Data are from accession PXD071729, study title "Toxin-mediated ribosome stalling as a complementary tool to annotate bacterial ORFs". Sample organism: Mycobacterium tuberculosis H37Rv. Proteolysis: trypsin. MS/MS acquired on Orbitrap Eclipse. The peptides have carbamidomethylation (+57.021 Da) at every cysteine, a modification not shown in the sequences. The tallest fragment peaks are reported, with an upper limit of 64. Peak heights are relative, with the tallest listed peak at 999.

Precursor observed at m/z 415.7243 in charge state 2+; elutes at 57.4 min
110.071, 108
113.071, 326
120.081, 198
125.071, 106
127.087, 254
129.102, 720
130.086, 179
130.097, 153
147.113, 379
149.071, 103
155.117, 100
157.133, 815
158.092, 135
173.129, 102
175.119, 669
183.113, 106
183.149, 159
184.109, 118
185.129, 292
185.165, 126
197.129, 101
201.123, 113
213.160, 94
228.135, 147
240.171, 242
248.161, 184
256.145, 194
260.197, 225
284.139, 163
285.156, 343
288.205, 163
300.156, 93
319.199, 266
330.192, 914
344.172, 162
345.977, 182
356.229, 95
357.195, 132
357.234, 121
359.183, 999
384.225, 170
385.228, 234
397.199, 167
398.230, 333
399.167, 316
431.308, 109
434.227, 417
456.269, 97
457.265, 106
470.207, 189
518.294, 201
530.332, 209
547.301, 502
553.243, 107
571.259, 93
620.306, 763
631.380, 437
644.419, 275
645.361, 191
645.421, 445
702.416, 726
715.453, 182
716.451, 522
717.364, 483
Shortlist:
1) LPWDATK [99%]
PTMs: none
Molecular formula: C39H59N9O11
Calculated monoisotopic mass: 829.4334 Da
Protein's organism: Mycobacterium tuberculosis
Order not shown by the fragments: none
Ions assigned:
110.071, 108 = n/a
113.071, 326 = n/a
120.081, 198 = n/a
125.071, 106 = n/a
127.087, 254 = n/a
129.102, 720 = y1-H2O
130.086, 179 = y1-NH3
130.097, 153 = n/a
147.113, 379 = y1
149.071, 103 = n/a
155.117, 100 = n/a
157.133, 815 = n/a
158.092, 135 = n/a
173.129, 102 = n/a
175.119, 669 = n/a
183.113, 106 = n/a
183.149, 159 = a2
184.109, 118 = n/a
185.129, 292 = n/a
185.165, 126 = n/a
197.129, 101 = n/a
201.123, 113 = n/a
213.160, 94 = n/a
228.135, 147 = n/a
240.171, 242 = n/a
248.161, 184 = y2
256.145, 194 = n/a
260.197, 225 = n/a
284.139, 163 = n/a
285.156, 343 = n/a
288.205, 163 = n/a
300.156, 93 = n/a
319.199, 266 = y3
330.192, 914 = n/a
344.172, 162 = n/a
345.977, 182 = n/a
356.229, 95 = n/a
357.195, 132 = n/a
357.234, 121 = n/a
359.183, 999 = y6++
384.225, 170 = n/a
385.228, 234 = n/a
397.199, 167 = n/a
398.230, 333 = n/a
399.167, 316 = int. PWD
431.308, 109 = n/a
434.227, 417 = y4
456.269, 97 = n/a
457.265, 106 = n/a
470.207, 189 = int. PWDA
518.294, 201 = n/a
530.332, 209 = n/a
547.301, 502 = n/a
553.243, 107 = n/a
571.259, 93 = n/a
620.306, 763 = y5
631.380, 437 = n/a
644.419, 275 = n/a
645.361, 191 = n/a
645.421, 445 = n/a
702.416, 726 = n/a
715.453, 182 = n/a
716.451, 522 = n/a
717.364, 483 = y6